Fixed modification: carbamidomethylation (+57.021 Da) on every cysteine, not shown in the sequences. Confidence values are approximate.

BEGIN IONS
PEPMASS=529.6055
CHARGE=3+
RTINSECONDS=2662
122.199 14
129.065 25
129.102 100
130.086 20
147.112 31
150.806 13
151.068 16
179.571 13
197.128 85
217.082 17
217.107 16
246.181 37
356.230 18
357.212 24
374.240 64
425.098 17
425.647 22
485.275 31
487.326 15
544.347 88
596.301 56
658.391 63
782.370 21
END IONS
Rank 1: EIKDQADENGIQVK - fairly high, 90%
Mods: none
Elemental formula: C66H111N19O26
Monoisotopic mass: 1585.7948 Da
Mass error: -0.1 ppm
Cleavages seen: 6 of 13
From protein: Ribosomal silencing factor RsfS (rsfS, P54457)
Measured neutral mass: 1585.795 Da
Order not shown by the fragments: E1-E8
Assignments: y1 (147.112) | y2 (246.181) | y3 (374.240) | y4 (487.326) | y5 (544.347) | y6 (658.391) | y1-H2O (129.102) | y1-NH3 (130.086) | y3-H2O (356.230) | y3-NH3 (357.212) | b5-H2O (596.301) | b7-H2O (782.370) | int. IKDQ (485.275)

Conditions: Species listed for the study: Escherichia coli and Bacillus subtilis subsp. subtilis 6051-HGW. Protease: trypsin. Spectra were recorded on Q Exactive Plus using HCD fragmentation.